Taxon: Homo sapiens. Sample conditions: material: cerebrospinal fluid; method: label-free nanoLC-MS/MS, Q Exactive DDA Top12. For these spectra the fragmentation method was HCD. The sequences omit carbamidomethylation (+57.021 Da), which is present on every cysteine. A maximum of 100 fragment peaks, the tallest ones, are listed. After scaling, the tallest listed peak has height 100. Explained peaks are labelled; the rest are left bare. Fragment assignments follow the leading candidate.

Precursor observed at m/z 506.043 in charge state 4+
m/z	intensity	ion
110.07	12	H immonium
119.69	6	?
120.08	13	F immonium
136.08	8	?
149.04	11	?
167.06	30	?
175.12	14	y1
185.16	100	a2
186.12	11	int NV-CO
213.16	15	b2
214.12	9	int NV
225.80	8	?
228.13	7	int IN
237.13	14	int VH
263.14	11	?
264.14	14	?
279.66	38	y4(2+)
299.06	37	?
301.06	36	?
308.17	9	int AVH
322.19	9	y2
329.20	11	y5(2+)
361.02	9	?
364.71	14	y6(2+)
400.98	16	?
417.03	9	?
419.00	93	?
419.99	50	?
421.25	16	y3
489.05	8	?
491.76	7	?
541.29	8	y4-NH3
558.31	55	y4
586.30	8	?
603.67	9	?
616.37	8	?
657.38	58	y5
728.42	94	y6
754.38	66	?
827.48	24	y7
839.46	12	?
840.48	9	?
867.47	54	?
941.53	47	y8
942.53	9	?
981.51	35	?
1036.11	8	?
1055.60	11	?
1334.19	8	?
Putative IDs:
* VLDAVRGSPAINVAVHVFR picked at isotope +1	0.90
Modified residues: none | Bonds covered: 9 of 18 | Protein: Transthyretin (TTR, P02766) | Protein positions: 36-54 | Taxon: Homo sapiens | Order not fixed by the main ion series: V1-L2, D3-I11